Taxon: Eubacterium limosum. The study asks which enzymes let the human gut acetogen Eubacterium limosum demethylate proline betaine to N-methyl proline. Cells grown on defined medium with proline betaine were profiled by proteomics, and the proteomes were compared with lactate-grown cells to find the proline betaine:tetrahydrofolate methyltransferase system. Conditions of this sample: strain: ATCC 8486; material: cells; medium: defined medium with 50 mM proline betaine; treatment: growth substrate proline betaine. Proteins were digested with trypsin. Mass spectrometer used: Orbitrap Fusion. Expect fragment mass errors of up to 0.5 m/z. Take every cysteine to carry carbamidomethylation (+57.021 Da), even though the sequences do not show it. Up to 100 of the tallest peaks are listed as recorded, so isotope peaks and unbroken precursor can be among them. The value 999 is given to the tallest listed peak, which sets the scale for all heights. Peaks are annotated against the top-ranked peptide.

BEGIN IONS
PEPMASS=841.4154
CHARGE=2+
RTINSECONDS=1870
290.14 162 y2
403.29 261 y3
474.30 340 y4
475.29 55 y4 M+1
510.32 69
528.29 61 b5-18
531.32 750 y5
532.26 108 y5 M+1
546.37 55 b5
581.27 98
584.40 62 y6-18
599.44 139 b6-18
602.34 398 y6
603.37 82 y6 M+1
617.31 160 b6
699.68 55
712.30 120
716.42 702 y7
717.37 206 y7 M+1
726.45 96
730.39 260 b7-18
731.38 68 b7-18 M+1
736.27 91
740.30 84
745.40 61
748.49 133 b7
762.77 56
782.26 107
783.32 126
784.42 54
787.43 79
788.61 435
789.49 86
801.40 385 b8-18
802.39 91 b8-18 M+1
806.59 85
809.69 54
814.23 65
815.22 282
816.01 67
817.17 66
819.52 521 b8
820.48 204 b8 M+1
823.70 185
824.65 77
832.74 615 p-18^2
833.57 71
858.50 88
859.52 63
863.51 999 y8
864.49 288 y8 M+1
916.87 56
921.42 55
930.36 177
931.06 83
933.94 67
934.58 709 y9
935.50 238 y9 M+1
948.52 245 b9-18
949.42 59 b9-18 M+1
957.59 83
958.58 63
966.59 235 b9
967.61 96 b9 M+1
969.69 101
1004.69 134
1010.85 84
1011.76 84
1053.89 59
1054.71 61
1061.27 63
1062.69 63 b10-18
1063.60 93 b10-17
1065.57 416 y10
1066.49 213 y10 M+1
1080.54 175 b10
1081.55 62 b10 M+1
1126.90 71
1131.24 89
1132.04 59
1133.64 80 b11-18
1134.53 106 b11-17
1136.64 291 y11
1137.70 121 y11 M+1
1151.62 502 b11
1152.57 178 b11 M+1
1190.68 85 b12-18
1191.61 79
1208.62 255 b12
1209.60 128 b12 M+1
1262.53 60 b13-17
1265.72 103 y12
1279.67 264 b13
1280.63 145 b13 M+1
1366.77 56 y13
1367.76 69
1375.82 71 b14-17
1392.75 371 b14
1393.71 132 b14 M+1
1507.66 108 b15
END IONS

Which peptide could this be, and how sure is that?
TTLTEAMAFNAGAIDR
Match probability: 0.99

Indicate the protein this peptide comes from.
Elongation factor G (fusA, A0AAC9QUZ2), residues 23 to 38 (not unique: other genes encoding it, 1).